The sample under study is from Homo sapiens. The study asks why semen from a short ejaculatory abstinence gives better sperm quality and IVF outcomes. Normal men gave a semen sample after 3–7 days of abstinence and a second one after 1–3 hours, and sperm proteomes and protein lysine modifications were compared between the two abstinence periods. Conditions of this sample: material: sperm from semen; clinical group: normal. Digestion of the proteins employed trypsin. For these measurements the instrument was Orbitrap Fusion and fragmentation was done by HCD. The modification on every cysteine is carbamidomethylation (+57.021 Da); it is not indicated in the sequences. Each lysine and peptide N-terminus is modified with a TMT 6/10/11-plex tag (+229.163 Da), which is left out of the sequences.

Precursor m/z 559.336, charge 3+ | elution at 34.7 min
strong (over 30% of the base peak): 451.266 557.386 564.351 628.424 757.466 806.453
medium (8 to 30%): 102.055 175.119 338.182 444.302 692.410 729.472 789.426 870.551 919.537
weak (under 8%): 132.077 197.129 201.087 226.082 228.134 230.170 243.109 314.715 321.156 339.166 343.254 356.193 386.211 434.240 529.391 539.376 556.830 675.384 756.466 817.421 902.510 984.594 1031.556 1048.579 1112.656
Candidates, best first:
1. LTLAELNQILYR | confident
Modifications: only the fixed ones
Calculated mass: 1674.9871 Da
Taxon: Homo sapiens
Peak labels: [(175.119, "y1+"), (338.182, "y2+"), (451.266, "y3+"), (564.351, "y4+"), (692.410, "y5+"), (806.453, "y6+"), (919.537, "y7+"), (1048.579, "y8+"), (343.254, "b1+"), (444.302, "b2+"), (557.386, "b3+"), (628.424, "b4+"), (757.466, "b5+"), (870.551, "b6+"), (984.594, "b7+"), (1112.656, "b8+"), (321.156, "y2-NH3+"), (434.240, "y3-NH3+"), (675.384, "y5-NH3+"), (789.426, "y6-NH3+"), (902.510, "y7-NH3+"), (1031.556, "y8-NH3+"), (539.376, "b3-H2O+"), (529.391, "a3+"), (729.472, "a5+"), (201.087, "int. AE"), (228.134, "int. LN"), (243.109, "int. NQ"), (356.193, "int. LNQ"), (102.055, "immonium E"), (230.170, "whole tag")]